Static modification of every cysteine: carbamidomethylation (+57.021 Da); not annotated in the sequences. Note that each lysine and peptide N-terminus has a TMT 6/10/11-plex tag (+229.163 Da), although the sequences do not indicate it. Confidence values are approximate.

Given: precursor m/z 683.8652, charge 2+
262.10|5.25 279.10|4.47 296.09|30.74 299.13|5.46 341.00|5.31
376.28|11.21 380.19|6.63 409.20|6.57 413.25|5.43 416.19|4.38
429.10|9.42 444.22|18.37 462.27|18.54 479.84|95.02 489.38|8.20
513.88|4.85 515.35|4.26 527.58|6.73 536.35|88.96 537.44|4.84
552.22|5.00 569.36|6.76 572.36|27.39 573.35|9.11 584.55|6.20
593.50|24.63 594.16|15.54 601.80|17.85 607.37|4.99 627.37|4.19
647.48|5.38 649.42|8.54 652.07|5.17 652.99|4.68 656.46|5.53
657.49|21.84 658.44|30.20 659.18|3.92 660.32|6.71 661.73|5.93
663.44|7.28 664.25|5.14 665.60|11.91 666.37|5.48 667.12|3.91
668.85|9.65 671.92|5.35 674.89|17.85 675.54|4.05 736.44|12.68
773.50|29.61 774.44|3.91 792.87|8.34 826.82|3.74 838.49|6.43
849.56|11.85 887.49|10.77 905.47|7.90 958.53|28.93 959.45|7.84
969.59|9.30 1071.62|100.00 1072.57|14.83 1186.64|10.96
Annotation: 279.10 y2-NH3+, 296.09 y2+, 409.20 y3+, 444.22 b2-H2O+, 462.27 b2+, 594.16 y5+, 660.32 b4+, 674.89 precursor-H2O++, 773.50 b5+, 774.44 b5+ M+1, 887.49 b6+, 905.47 y8+, 958.53 b7+, 959.45 b7+ M+1, 1071.62 b8+, 1072.57 b8+ M+1
Proposed peptides:
1) TMPTINAINY, 0.99
Chemical formula: C58[13C]4H100N13[15N]O18S | Calculated monoisotopic mass: 1365.7165 Da | Error: -0.5 ppm | Intensity explained: 36% | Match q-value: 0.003 | Source protein: RPE-retinal G protein-coupled receptor (Rgr, Q9Z2B3) | Termini: one end was not made by the enzyme | Stretches of unproven order: T1-M2, P3-T4, N9-Y10

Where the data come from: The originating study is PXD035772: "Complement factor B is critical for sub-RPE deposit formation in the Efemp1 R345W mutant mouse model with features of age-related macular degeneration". Sample source (organism): Mus musculus. Protease used: trypsin. These are CID spectra acquired on Orbitrap Fusion Lumos. Fragments were measured at unit resolution, so match them within 0.5 m/z.